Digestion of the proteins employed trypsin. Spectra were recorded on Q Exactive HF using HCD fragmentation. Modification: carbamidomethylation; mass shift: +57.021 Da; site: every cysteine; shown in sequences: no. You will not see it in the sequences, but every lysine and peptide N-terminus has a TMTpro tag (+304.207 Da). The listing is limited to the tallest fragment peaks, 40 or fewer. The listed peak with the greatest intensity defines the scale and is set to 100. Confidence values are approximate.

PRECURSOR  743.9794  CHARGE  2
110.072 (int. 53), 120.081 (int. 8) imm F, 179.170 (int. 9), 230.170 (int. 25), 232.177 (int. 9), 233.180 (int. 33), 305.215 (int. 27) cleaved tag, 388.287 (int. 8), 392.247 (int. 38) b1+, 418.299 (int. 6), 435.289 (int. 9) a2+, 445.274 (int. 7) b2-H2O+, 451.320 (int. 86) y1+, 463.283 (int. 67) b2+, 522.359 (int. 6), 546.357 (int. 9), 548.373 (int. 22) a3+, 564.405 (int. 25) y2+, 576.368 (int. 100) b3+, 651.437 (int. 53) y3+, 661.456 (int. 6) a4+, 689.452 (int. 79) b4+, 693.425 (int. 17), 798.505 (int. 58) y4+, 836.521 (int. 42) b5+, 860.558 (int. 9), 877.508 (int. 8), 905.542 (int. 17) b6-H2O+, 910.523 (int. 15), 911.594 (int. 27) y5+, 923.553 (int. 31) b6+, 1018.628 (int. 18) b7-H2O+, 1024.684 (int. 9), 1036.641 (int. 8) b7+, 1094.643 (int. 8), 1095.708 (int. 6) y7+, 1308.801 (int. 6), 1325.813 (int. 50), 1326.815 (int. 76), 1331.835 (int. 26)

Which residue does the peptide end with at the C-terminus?
K, that is, lysine.

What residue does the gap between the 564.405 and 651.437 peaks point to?
Observed difference: 87.032. Matching residue: serine (S). Residue mass: 87.032.

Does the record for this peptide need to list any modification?
No modifications to list.

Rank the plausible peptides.
#1 SAIIFSIK 0.90